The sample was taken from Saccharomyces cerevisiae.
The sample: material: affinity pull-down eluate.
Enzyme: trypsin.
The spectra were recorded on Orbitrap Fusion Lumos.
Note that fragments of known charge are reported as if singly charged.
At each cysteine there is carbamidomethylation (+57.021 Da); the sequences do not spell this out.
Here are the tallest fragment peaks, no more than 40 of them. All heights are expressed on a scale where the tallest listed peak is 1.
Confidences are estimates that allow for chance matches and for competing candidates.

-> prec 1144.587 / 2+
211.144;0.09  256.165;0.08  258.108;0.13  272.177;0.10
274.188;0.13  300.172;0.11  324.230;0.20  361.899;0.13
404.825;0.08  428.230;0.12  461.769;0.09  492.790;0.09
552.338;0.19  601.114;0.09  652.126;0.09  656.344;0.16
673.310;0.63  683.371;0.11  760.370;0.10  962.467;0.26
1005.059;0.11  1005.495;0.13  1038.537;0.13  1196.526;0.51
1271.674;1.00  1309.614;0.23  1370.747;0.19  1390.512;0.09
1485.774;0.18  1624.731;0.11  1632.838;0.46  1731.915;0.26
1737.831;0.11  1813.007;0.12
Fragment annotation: 211.144 (int(PL)) | 258.108 (int(QE)) | 272.177 (a2) | 300.172 (b2) | 428.230 (b3) | 552.338 (int(PLVIE)) | 656.344 (b5) | 962.467 (y8) | 1271.674 (y11) | 1370.747 (y12) | 1485.774 (y13) | 1632.838 (y14) | 1731.915 (y15)
Likeliest peptide: WLQEVFDVPLVIELTDDEK 0.90
Chemical formula: C106H162N22O34; Calculated monoisotopic mass: 2287.1624 Da; Explained intensity: 49%; Bond coverage: 8 of 18; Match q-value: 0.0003; Source protein: Tryptophan--tRNA ligase, cytoplasmic (WRS1, Q12109); Taxon: Saccharomyces cerevisiae; Measured neutral mass: 2287.159 Da; Order taken from the database: W1-L2, P9-V11, I12-K19